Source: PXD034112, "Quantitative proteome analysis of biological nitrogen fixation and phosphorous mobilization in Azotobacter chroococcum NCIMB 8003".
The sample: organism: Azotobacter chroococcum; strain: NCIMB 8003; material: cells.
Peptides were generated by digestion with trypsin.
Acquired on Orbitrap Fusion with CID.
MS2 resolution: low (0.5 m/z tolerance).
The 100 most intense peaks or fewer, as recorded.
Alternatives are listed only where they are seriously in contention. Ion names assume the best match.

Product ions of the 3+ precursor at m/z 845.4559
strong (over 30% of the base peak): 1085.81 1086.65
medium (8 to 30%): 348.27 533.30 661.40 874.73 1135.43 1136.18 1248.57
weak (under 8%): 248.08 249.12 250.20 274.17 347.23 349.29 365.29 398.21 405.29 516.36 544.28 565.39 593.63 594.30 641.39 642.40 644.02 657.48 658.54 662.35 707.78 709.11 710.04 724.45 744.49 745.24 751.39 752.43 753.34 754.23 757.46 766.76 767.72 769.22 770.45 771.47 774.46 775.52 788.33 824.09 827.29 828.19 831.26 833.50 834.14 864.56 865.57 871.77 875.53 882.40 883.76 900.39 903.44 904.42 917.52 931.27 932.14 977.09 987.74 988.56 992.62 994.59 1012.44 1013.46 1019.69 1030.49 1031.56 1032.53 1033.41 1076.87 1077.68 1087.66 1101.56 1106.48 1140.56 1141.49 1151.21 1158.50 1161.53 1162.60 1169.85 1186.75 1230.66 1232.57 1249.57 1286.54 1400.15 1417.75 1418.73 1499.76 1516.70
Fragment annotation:
751.39,y7
864.56,y8
709.11,y13(2+)
931.27,y17(2+)
987.74,y18(2+)
1085.81,y20(2+)
1135.43,y21(2+)
365.29,b3
248.08,b2-18
249.12,b2-17
544.28,b5-17
770.45,b7-17
533.30,a5
874.73,y16(2+) or b8
752.43,y7 M+1
865.57,y8 M+1
Call: QHVPVLISEDMVGHKLGEFAATR
Match probability: 0.99
Modifications: none
Elemental formula: C112H180N32O33S
Intensity explained: 37%
Cleavages seen: 7 of 22
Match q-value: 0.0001
Neutral mass: 2533.346 Da